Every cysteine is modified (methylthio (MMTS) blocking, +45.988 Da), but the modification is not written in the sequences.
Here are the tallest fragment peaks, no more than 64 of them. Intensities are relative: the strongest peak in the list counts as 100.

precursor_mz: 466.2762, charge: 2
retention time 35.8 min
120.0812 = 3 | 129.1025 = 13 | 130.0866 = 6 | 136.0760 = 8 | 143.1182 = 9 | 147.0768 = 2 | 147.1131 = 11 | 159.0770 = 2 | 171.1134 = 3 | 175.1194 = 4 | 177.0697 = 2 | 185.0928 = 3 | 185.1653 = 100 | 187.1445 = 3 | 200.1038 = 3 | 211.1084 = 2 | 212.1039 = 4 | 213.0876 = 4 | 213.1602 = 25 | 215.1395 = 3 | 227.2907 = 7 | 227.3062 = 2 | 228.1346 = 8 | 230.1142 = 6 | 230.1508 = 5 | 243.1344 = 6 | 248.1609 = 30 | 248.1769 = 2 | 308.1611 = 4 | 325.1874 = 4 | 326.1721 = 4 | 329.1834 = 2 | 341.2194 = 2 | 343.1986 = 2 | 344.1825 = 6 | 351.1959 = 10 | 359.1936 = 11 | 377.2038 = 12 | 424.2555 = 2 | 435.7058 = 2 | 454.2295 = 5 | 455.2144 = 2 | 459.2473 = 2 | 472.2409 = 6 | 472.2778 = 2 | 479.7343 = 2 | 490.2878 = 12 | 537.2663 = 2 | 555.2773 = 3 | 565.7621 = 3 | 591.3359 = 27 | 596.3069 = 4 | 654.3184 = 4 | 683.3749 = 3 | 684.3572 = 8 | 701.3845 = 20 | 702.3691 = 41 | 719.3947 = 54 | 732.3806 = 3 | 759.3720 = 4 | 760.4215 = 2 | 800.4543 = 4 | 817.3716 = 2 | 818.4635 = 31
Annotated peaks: 147.1131 is y1, 248.1609 is y2, 377.2038 is y3, 490.2878 is y4, 591.3359 is y5, 719.3947 is y6, 818.4635 is y7, 213.1602 is b2, 341.2194 is b3, 129.1025 is y1-H2O, 130.0866 is y1-NH3, 230.1508 is y2-H2O, 359.1936 is y3-H2O, 472.2778 is y4-H2O, 701.3845 is y6-H2O, 702.3691 is y6-NH3, 351.1959 is y6-H2O++, 800.4543 is y7-H2O, 424.2555 is b4-H2O, 185.1653 is a2, 187.1445 is int. TL-CO, 212.1039 is int. QT-H2O, 215.1395 is int. TL, 228.1346 is int. VQ, 230.1142 is int. QT, 243.1344 is int. LE, 325.1874 is int. QTL-H2O, 326.1721 is int. TLE-H2O, 329.1834 is int. VQT, 343.1986 is int. QTL, 344.1825 is int. TLE, 472.2409 is int. QTLE
Likeliest peptide: IVQTLETK
Posterior probability: 0.99
PTMs: none
Elemental formula: C41H74N10O14
Precursor mass error: -0.8 ppm
Intensity explained: 81%

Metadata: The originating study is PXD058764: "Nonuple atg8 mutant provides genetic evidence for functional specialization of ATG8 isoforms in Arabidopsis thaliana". The sample analysed here came from Arabidopsis thaliana. Enzyme: trypsin. The fragmentation method was HCD, and the measurements were made on Orbitrap Exploris 480.